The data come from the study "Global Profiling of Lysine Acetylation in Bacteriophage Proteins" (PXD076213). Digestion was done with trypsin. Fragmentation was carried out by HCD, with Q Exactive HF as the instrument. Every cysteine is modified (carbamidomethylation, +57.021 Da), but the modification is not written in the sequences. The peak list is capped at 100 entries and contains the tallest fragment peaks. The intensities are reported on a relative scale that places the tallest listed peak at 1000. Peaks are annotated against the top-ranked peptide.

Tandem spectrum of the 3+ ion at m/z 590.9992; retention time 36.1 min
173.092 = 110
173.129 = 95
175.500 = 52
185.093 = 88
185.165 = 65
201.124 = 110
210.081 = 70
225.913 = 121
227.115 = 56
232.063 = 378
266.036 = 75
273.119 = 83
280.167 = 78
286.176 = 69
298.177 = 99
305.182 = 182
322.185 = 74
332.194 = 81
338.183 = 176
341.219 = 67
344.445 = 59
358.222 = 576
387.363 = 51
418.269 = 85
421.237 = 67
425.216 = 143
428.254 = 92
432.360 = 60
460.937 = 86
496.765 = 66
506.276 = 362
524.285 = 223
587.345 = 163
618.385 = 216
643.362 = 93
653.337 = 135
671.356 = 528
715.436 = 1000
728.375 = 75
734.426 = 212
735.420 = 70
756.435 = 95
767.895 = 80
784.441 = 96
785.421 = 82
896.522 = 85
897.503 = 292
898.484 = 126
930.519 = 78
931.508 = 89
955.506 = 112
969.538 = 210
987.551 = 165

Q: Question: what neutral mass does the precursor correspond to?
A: Computed: 1769.976 Da. Method: (m/z − 1.00728) × 3.

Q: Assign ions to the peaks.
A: 305.18 [y3 +SAK] | 418.27 [y4 +I] | 618.39 [y6 +SL] | 715.44 [y7 +P] | 358.22 [y7^2] | 930.52 [y10 +GGT] | 987.55 [y11 +G] | 201.12 [b2 +SI] | 338.18 [b3 +H] | 425.22 [b4 +S] | 524.29 [b5 +V] | 671.36 [b6 +F] | 784.44 [b7 +I] | 421.24 [b8^2 +G] | 898.48 [b9 +G] | 955.51 [b10 +G] | 428.25 [y9-H2O^2] | 969.54 [y11-H2O] | 506.28 [b5-H2O] | 653.34 [b6-H2O] | 173.13 [a2] | 643.36 [a6] | 185.09 [internal PS] | 273.12 [internal GGGT] | 280.17 [internal PSL-H2O] | 298.18 [internal PSL]

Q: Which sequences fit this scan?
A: SIHSVFIGGGTPSLISAK
P(correct): 0.99
Also possible: nothing close

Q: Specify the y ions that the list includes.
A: y3, y4, y6, y7, y10 and y11.

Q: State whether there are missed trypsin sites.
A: There are none.

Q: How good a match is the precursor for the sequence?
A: The theoretical value, m/z 590.9965, yields a relative error of +4.6 ppm.

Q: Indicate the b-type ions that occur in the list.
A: b2, b3, b4, b5, b6, b7, b8, b9 and b10.